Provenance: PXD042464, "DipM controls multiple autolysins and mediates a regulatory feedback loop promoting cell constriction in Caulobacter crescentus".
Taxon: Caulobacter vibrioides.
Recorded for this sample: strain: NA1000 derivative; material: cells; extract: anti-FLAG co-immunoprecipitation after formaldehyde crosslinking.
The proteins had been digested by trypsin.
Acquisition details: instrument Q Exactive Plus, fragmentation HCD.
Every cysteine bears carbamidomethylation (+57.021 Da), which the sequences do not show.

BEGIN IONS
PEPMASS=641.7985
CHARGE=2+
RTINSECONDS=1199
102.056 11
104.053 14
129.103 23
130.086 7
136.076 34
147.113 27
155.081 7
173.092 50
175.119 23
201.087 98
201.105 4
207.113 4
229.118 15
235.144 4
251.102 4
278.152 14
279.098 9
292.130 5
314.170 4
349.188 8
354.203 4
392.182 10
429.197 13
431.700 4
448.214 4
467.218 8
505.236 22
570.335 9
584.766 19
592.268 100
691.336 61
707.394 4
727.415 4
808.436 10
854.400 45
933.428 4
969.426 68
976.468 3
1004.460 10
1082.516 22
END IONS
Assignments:
y1+: 175.119
y4+: 448.214
y5+: 505.236
y8+: 854.400
y9+: 969.426
y10+: 1082.516
b2+: 201.087
b3+: 314.170
b4+: 429.197
b6+: 691.336
a2+: 173.092
ID internal: 229.118
DY-CO internal: 251.102
DY internal: 279.098
IDY internal: 392.182
imm(E): 102.056
imm(Y): 136.076
Leading candidate: AEIDYVSGGSER
How sure: 0.99
PTMs: none
Chemical formula: C53H83N15O22
Calculated monoisotopic mass: 1281.5837 Da
Precursor error: -1.0 ppm
Explained intensity: 62%
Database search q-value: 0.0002
Organism: Caulobacter vibrioides
Neutral mass: 1281.582 Da
Order not fixed by the main ion series: A1-E2, Y5-V6, G9-E11